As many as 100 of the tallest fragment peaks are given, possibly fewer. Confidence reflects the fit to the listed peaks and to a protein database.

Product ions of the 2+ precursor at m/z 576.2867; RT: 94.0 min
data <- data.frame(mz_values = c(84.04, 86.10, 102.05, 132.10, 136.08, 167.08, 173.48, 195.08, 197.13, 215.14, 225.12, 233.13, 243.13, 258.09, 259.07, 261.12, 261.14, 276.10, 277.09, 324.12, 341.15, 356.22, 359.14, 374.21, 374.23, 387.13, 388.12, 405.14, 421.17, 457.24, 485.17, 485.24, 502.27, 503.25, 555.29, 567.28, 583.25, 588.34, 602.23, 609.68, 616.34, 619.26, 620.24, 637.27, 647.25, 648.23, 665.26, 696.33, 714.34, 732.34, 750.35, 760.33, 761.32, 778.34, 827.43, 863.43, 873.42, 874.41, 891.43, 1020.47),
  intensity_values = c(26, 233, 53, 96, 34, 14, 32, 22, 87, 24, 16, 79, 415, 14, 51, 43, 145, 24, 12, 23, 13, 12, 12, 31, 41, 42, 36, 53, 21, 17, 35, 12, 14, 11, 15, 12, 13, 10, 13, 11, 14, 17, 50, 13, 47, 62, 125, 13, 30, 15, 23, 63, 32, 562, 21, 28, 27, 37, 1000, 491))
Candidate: QM[+15.9949]EPYLIEL
How sure: confident
Calculated mass: 1150.5580 Da
Precursor error: +0.7 ppm
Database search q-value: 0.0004
Species: Homo sapiens
Stretches of unproven order: Q1-M2, P4-Y5
Fragment ions:
ion	m/z
y1 +L	132.10
y2 +E	261.14
y3 +I	374.23
b2 +QM[+15.9949]	276.10
b3 +E	405.14
b5 +PY	665.26
b6 +L	778.34
b7 +I	891.43
b8 +E	1020.47
y2-H2O	243.13
y3-H2O	356.22
b2-H2O	258.09
b2-NH3	259.07
b3-CH4SO	341.15
b3-H2O	387.13
b3-NH3	388.12
b4-NH3	485.17
b5-H2O	647.25
b5-NH3	648.23
b6-CH4SO	714.34
b6-H2O	760.33
b6-NH3	761.32
b7-CH4SO	827.43
b7-H2O	873.42
b7-NH3	874.41
a5	637.27
a6	750.35
a7	863.43
p-H2O²⁺	567.28
internal-PY-CO	233.13
internal-PY	261.12
internal-M[+15.9949]E	277.09
internal-PYL	374.21
internal-EPYL	503.25
internal-PYLIE	616.34
Imm-E-H2O	84.04
Imm-L/I	86.10
Imm-E	102.05
Imm-Y	136.08

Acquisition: Sample from Homo sapiens. Sample conditions: run type: fraction series; strain: SK-N-MC expressing HLA-A*02:01; material: cells; health: Ewing sarcoma; treatment: untreated; extract: HLA class I peptides (bb7.2 immunoprecipitation); fraction: 5. The peptides went into the measurement without being digested by a protease. The instrument in this experiment was Orbitrap Fusion.